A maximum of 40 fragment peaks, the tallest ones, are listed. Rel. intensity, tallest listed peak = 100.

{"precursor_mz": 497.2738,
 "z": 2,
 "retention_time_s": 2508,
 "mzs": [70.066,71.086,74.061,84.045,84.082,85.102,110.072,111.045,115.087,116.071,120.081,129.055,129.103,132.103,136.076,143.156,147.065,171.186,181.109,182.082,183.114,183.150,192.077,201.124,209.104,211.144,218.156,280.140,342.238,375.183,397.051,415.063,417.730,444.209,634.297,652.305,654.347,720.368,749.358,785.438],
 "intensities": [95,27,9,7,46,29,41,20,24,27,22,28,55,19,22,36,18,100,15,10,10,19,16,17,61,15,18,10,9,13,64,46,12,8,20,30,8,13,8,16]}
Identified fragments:
70.066,Imm-P
84.045,Imm-E-H2O
84.082,Imm-K-NH3
110.072,Imm-H
132.103,y1
181.109,a2
209.104,b2
280.140,b3
342.238,y3
375.183,b7++
444.209,int. AKED
634.297,b6-H2O
652.305,b6
749.358,b7
785.438,y7
Suggested sequence: AHAKEDPLL
Assignment confidence: 99%
Molecular formula: C44H72N12O14; Calculated mass: 992.5291 Da; Error: +4.0 ppm; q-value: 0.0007; Protein's organism: Homo sapiens

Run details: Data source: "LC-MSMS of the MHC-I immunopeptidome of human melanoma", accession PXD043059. Sample from Homo sapiens. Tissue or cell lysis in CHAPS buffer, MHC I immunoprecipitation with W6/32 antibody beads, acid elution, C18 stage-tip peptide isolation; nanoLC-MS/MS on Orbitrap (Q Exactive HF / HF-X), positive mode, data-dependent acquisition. Conditions of this sample: extract: MHC class I immunoprecipitated peptides. Peptides analyzed as is, no protease digest.